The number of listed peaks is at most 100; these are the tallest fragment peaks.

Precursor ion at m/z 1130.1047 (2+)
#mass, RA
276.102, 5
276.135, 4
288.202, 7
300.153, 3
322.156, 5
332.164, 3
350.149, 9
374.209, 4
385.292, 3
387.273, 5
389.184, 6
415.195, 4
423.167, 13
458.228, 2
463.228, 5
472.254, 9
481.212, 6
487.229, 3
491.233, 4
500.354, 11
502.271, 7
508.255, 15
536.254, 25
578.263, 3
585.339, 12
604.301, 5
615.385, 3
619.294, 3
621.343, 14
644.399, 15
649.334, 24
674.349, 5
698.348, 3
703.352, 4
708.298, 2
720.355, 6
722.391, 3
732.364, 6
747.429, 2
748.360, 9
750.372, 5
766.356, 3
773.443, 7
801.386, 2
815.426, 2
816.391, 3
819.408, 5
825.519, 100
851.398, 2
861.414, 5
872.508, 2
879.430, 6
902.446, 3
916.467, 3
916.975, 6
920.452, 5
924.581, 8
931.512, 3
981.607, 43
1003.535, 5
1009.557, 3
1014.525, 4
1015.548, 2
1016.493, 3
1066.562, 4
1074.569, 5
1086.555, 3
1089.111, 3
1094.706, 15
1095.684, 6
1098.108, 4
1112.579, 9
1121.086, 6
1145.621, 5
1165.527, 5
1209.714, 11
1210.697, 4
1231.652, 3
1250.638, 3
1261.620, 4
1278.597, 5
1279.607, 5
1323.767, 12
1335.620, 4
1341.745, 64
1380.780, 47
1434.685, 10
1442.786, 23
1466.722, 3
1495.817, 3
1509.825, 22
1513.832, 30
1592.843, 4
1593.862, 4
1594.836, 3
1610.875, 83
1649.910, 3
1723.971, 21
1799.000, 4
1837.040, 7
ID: FGAM(ox)LITEGNDIGVPLDLVLR
Reliability: confident
Modified residues: oxidation on M4
Molecular formula: C101H167N25O31S
Monoisotopic mass: 2258.1981 Da
Intensity explained: 63%
Cleavages seen: 16 of 20
Organism: Myxococcus xanthus
Peak labels: internal-GAM(ox) 276.10, b3+ 276.14, y2+ 288.20, internal-AM(ox)L 332.16, internal-M(ox)LI 374.21, y3+ 387.27, internal-GAM(ox)L 389.18, b4+ 423.17, b5-CH4SO+ 472.25, y4+ 500.35, a5+ 508.26, b5+ 536.25, b6-CH4SO+ 585.34, y5+ 615.39, a6+ 621.34, b6+ 649.33, a7+ 722.39, b7-H2O+ 732.36, b7+ 750.37, b8-CH4SO+ 815.43, y7+ 825.52, b8-H2O+ 861.41, b8+ 879.43, y8+ 924.58, y9+ 981.61, y10+ 1094.71, prec-CH4SO++ 1098.11, prec-H2O++ 1121.09, b11+ 1165.53, y11+ 1209.71, b12+ 1278.60, b12+ isotope 1279.61, y12+ 1323.77, b13+ 1335.62, y13+ 1380.78, b14+ 1434.69, y14+ 1509.83, y15-H2O+ 1592.84, y15-NH3+ 1593.86, y15+ 1610.88, y16+ 1723.97, y17+ 1837.04

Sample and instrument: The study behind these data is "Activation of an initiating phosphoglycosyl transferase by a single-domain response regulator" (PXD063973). Derived from Myxococcus xanthus DK 1622. Conditions of this sample: strain: DK1622 background; material: cells. The proteins were cleaved with trypsin. The instrument in this experiment was Orbitrap Exploris 480; ions were fragmented by HCD.